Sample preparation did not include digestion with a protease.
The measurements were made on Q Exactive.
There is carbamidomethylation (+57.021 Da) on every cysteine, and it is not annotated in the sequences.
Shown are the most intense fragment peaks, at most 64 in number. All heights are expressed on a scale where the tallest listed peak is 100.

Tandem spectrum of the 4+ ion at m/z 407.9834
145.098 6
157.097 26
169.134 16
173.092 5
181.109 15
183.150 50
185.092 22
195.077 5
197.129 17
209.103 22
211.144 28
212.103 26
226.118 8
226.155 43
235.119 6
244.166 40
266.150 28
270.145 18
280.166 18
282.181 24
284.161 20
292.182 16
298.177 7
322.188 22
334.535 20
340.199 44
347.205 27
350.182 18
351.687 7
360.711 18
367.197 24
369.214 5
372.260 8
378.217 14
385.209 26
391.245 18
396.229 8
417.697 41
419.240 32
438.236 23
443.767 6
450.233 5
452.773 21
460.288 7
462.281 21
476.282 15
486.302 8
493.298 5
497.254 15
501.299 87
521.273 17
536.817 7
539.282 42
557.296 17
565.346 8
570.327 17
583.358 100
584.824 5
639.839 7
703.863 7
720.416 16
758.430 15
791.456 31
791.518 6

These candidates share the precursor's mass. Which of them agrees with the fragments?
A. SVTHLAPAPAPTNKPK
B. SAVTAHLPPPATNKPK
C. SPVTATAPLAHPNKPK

It is C, SPVTATAPLAHPNKPK. The b and y ions that match come to 4 for A, 4 for B and 17 for C.

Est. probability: 99%
Fragment annotation:
y2 244.166
y3 372.260
y4 486.302
y5 583.358
y5^2 292.182
y6 720.416
y6^2 360.711
y7 791.456
y7^2 396.229
y8^2 452.773
y9^2 501.299
y9^3 334.535
y10^2 536.817
b2 185.092
b3 284.161
b4 385.209
b6 557.296
y2-18 226.155
b3-18 266.150
b4-18 367.197
b5-18 438.236
b6-18 539.282
a2 157.097
int. TA-28 145.098
int. PV-28 169.134
int. TA 173.092
int. AH-28 181.109
int. PL-28 183.150
int. PV 197.129
int. AH 209.103
int. PL 211.144
int. PN 212.103
int. HP 235.119
int. TAP 270.145
int. PVT-18 280.166
int. APL 282.181
int. PVT 298.177
int. LAH 322.188
int. PNK 340.199
int. PVTA 369.214
int. PLAH 419.240